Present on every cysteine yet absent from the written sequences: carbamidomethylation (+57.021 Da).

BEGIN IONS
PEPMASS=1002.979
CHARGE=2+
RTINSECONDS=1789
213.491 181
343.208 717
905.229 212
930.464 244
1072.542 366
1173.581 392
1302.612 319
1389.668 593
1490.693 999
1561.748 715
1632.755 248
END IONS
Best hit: TEAAAATSETAAGTTQAEPAR, probability 0.90
Bond coverage: 9 of 20 | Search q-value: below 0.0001 | From protein: Small ribosomal subunit protein uS5 (rpsE, A0A4Y4B1K9) | Position in protein: 10-30 | Neutral mass: 2003.943 Da | Residues the ladder does not order: T1-A4, G13-E18, P19-R21
Peak labels: {"343.208": "y3", "930.464": "y9", "1072.542": "y11", "1173.581": "y12", "1302.612": "y13", "1389.668": "y14", "1490.693": "y15", "1561.748": "y16", "1632.755": "y17"}

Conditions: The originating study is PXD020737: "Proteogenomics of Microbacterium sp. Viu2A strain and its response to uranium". The biological source of the sample is Microbacterium sp. Conditions of this sample: strain: Viu2A. The sample was digested using trypsin. Mass spectrometer used: Q Exactive HF.